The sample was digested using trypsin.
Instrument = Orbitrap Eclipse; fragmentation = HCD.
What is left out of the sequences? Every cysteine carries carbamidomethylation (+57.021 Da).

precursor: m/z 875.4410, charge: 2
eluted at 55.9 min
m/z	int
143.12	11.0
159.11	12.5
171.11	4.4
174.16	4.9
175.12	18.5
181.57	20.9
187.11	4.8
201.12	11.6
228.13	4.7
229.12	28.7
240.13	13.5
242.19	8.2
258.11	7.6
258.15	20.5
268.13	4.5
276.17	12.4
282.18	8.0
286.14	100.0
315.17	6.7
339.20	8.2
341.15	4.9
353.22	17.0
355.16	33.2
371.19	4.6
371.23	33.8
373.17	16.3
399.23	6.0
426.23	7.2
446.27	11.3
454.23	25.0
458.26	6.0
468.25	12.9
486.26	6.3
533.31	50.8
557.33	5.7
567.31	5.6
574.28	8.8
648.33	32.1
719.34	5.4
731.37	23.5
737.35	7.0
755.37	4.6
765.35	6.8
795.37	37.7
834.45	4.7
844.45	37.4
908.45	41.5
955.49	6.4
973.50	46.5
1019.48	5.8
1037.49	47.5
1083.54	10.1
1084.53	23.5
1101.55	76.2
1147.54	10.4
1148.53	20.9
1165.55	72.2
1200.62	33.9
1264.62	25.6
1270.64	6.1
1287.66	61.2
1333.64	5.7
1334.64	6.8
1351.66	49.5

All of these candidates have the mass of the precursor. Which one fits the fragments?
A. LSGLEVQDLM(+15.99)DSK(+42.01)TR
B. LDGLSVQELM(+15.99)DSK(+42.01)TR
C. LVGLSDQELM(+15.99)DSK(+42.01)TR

The answer is B. A count of matched b and y ions gives 10 for A, 15 for B and 9 for C.

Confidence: 0.99
What each peak is: y1 175.12 | y2 276.17 | y3 446.27 | y4 533.31 | y5 648.33 | y6 795.37 | y7 908.45 | y8 1037.49 | y9 1165.55 | y10 1264.62 | y11 1351.66 | b2 229.12 | b3 286.14 | b4 399.23 | b5 486.26 | y6-CH4SO 731.37 | y7-CH4SO 844.45 | y8-CH4SO 973.50 | y8-H2O 1019.48 | y9-CH4SO 1101.55 | y9-H2O 1147.54 | y9-NH3 1148.53 | y9-H2O²⁺ 574.28 | y10-CH4SO 1200.62 | y11-CH4SO 1287.66 | y11-H2O 1333.64 | y11-NH3 1334.64 | b3-H2O 268.13 | b5-H2O 468.25 | b6-H2O 567.31 | b10-H2O 1084.53 | a2 201.12 | a3 258.15 | a4 371.23 | a5 458.26 | int(SV-CO) 159.11 | int(GL) 171.11 | int(SV) 187.11 | int(VQ) 228.13 | int(QE) 258.11 | int(SVQ) 315.17 | int(DSK(+42.01)-H2O) 355.16 | int(QEL) 371.19 | int(DSK(+42.01)) 373.17 | immonium K(ac) 143.12